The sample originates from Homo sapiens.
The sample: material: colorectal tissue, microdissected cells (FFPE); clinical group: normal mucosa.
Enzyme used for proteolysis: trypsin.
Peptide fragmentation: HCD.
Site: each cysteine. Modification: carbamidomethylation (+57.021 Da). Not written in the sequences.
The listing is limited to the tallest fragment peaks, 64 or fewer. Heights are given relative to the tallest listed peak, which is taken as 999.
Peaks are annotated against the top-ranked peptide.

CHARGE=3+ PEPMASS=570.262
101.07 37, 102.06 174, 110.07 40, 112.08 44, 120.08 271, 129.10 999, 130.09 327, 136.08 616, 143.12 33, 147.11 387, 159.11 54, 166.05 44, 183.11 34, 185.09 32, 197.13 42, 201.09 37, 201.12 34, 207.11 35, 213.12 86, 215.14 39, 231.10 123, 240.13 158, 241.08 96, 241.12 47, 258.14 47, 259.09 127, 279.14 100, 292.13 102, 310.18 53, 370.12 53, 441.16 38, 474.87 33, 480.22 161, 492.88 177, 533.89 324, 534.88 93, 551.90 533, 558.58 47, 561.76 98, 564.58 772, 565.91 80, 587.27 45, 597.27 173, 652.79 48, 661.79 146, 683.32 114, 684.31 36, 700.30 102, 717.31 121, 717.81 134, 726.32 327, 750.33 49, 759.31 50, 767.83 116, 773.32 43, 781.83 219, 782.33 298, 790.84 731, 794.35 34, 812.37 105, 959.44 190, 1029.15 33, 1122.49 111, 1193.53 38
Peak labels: 147.11 -> y1 +K, 310.18 -> y2 +Y, 683.32 -> y5 +RCG, 812.37 -> y6 +E, 959.44 -> y7 +F, 480.22 -> y7 2+, 1122.49 -> y8 +Y, 561.76 -> y8 2+, 1193.53 -> y9 +A, 597.27 -> y9 2+, 661.79 -> y10 2+ +E, 726.32 -> y11 2+ +E, 790.84 -> y12 2+ +E, 258.14 -> b2 +KE, 587.27 -> b5 +EEA, 750.33 -> b6 +Y, 700.30 -> b11 2+, 781.83 -> b12 2+ +Y, 129.10 -> y1-H2O, 130.09 -> y1-NH3, 794.35 -> y6-H2O, 652.79 -> y10-H2O 2+, 717.31 -> y11-H2O 2+, 717.81 -> y11-NH3 2+, 782.33 -> y12-NH3 2+, 240.13 -> b2-H2O, 241.12 -> b2-NH3, 185.09 -> b3-H2O 2+, 773.32 -> b12-NH3 2+, 564.58 -> p-NH3 3+, 201.09 -> internal EA, 231.10 -> internal EE-CO, 241.08 -> internal EE-H2O, 259.09 -> internal EE, 102.06 -> immonium E, 120.08 -> immonium F, 136.08 -> immonium Y
Shortlist: {"KEEEAYFERCGYK": "99%"}
Calculated mass: 1707.7563 Da
Matched intensity: 76%
Bond coverage: 10 of 12
Protein: Pre-mRNA-splicing factor 18 (PRPF18, Q99633)
Protein positions: 36-48